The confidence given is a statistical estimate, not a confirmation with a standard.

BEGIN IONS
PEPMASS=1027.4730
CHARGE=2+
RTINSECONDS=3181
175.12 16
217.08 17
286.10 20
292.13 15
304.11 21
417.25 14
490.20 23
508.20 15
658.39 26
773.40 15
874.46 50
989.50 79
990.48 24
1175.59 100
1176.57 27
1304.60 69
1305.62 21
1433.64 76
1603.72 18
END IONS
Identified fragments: 175.12 y1 +R, 417.25 y3 +LE, 658.39 y6 +AGL, 773.40 y7 +D, 874.46 y8 +T, 989.50 y9 +D, 1175.59 y10 +W, 1304.60 y11 +E, 1433.64 y12 +E, 217.08 b2 +SE, 304.11 b3 +S, 508.20 b5 +FG, 286.10 b3-H2O, 490.20 b5-H2O, 292.13 internal-SFG
Proposed peptides:
* SESFGIEEWDTDAGLLER (99%)
Modified residues: none; Formula: C89H132N22O34; Calculated monoisotopic mass: 2052.9276 Da; Precursor mass error: +1.9 ppm; Share of listed intensity explained: 86%; Bond coverage: 12 of 17; Source protein: D-alanine--D-alanine ligase (ddl, A0A9R0PF04); Measured neutral mass: 2052.931 Da; Residues whose order the peaks leave open: S1-E2, F4-G5, A13-L15, L16-E17

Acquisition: Sample organism: Amycolatopsis mediterranei S699. Experimental condition: material: cells. For digestion, trypsin was used. Spectrometer: Q Exactive.